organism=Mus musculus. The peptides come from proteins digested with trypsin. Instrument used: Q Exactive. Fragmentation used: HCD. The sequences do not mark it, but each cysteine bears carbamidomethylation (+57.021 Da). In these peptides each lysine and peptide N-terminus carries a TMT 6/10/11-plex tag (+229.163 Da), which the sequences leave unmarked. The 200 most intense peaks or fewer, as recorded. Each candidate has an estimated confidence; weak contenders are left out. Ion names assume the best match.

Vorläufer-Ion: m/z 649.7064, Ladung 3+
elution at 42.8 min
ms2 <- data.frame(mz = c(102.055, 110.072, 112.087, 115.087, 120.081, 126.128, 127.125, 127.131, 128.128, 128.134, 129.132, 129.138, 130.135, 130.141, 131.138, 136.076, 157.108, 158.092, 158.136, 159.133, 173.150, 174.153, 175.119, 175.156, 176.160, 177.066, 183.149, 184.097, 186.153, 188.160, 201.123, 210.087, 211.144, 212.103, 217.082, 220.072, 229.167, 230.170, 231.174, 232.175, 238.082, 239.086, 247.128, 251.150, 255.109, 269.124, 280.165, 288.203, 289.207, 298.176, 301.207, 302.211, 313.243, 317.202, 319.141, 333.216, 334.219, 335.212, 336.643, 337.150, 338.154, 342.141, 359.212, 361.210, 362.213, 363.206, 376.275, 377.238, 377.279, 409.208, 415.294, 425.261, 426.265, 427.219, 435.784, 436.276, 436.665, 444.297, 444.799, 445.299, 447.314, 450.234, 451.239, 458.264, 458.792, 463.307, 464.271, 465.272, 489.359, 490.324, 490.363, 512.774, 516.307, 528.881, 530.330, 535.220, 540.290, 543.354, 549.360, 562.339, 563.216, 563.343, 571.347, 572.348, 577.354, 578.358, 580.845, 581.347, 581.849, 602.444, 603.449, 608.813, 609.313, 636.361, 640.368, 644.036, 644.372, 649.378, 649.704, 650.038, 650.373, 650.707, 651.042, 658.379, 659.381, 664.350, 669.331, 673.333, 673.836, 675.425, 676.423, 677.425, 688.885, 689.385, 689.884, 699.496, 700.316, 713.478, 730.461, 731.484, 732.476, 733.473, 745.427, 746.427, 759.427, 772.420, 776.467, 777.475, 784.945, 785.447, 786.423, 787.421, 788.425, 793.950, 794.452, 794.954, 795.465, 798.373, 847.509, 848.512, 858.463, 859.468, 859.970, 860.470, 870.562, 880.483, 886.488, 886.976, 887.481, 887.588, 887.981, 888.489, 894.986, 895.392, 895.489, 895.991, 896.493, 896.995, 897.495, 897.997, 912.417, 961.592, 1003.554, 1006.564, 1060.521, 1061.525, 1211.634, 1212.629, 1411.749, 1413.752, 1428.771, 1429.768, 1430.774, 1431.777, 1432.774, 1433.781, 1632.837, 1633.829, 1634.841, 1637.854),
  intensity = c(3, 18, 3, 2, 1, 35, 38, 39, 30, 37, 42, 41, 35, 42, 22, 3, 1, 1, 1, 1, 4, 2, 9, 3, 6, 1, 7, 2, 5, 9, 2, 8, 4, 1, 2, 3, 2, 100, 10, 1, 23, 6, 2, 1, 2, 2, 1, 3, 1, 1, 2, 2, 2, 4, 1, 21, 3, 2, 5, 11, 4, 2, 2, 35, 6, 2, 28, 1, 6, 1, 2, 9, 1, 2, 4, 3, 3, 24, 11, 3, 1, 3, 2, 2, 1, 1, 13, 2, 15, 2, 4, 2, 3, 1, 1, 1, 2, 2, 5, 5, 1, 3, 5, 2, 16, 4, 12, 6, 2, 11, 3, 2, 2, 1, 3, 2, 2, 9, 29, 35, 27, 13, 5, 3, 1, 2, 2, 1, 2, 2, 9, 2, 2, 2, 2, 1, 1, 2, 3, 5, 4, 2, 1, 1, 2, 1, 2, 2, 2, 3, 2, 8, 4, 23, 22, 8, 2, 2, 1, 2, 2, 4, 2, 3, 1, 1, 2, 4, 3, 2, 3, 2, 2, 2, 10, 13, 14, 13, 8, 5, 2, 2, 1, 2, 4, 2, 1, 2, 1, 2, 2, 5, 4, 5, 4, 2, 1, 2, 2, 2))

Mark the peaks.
{"102.06": "E immonium", "112.09": "R-17 immonium", "126.13": "reporter ion", "127.13": "reporter ion", "127.13": "reporter ion", "128.13": "reporter ion", "128.13": "reporter ion", "129.13": "reporter ion", "129.14": "reporter ion", "130.14": "reporter ion", "130.14": "reporter ion", "131.14": "reporter ion", "230.17": "tag ion", "231.17": "tag ion isotope", "232.18": "tag ion 2nd isotope", "280.17": "internal-PLS-18", "298.18": "internal-PLS", "333.22": "a1", "334.22": "a1 isotope", "361.21": "b1", "362.21": "b1 isotope", "376.28": "y1", "377.28": "y1 isotope", "427.22": "internal-PLSE", "435.78": "y5-17^2", "444.30": "y5^2", "444.80": "y5^2 isotope", "445.30": "y5^2 2nd isotope", "458.26": "b2", "489.36": "y2", "490.36": "y2 isotope", "543.35": "a3", "571.35": "b3", "572.35": "b3 isotope", "580.85": "y8^2", "581.35": "y8^2 isotope", "581.85": "y8^2 2nd isotope", "602.44": "y3", "603.45": "y3 isotope", "608.81": "b9^2", "609.31": "b9^2 isotope", "636.36": "y9-18^2", "640.37": "b4-18", "649.70": "prec^3", "650.04": "prec^3 isotope", "650.37": "prec^3 2nd isotope", "650.71": "prec^3 3rd isotope", "658.38": "b4", "659.38": "b4 isotope", "673.33": "b10^2", "673.84": "b10^2 isotope", "688.89": "y10^2", "689.39": "y10^2 isotope", "689.88": "y10^2 2nd isotope", "713.48": "y4-18", "731.48": "y4", "745.43": "y11^2", "759.43": "a5", "784.95": "y12-18^2", "785.45": "y12-18^2 isotope", "786.42": "b12^2", "787.42": "b5", "788.43": "b5 isotope", "793.95": "y12^2", "794.45": "y12^2 isotope", "794.95": "y12^2 2nd isotope", "858.46": "b6", "870.56": "y5-17", "887.59": "y5", "1060.52": "b8", "1061.53": "b8 isotope"}

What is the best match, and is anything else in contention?
1. MPLSEASDRELLK | 99%